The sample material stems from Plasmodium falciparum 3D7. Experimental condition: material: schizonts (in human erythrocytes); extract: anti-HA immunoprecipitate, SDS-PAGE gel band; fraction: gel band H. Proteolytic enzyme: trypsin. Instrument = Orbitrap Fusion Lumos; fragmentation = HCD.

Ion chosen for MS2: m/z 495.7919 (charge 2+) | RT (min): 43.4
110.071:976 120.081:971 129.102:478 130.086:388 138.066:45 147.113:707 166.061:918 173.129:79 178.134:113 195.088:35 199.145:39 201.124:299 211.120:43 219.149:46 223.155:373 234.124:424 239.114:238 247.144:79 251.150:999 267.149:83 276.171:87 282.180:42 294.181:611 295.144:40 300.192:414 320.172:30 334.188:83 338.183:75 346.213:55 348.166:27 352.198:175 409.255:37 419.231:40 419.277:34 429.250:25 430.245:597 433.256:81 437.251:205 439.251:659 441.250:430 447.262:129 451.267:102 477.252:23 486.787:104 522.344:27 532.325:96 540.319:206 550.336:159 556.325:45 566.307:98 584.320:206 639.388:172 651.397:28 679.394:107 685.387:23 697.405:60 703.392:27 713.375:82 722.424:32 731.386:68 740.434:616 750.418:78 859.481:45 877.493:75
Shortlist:
1) IHTVVFFK: secure
PTMs: none | Elemental formula: C50H75N11O10 | Monoisotopic mass: 989.5698 Da | Explained intensity: 83% | Bonds covered: 7 of 7 | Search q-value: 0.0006 | From protein: Serine-repeat antigen protein 6 (SERA6, Q9TY96) | Neutral mass: 989.569 Da
Assigned peaks: 147.113 [y1]; 294.181 [y2]; 441.250 [y3]; 540.319 [y4]; 639.388 [y5]; 740.434 [y6]; 877.493 [y7]; 439.251 [y7²⁺]; 251.150 [b2]; 352.198 [b3]; 451.267 [b4]; 550.336 [b5]; 697.405 [b6]; 129.102 [y1-H2O]; 130.086 [y1-NH3]; 276.171 [y2-H2O]; 722.424 [y6-H2O]; 859.481 [y7-H2O]; 430.245 [y7-H2O²⁺]; 334.188 [b3-H2O]; 433.256 [b4-H2O]; 532.325 [b5-H2O]; 679.394 [b6-H2O]; 223.155 [a2]; 522.344 [a5]; 486.787 [precursor-H2O²⁺]; 173.129 [internal TV-CO]; 199.145 [internal VV]; 201.124 [internal TV]; 211.120 [internal HT-CO]; 219.149 [internal VF-CO]; 239.114 [internal HT]; 247.144 [internal VF]; 267.149 [internal FF-CO]; 282.180 [internal TVV-H2O]; 295.144 [internal FF]; 300.192 [internal TVV]; 320.172 [internal HTV-H2O]; 338.183 [internal HTV]; 346.213 [internal VVF]; 437.251 [internal HTVV]; 447.262 [internal TVVF]; 110.071 [H immonium]; 120.081 [F immonium]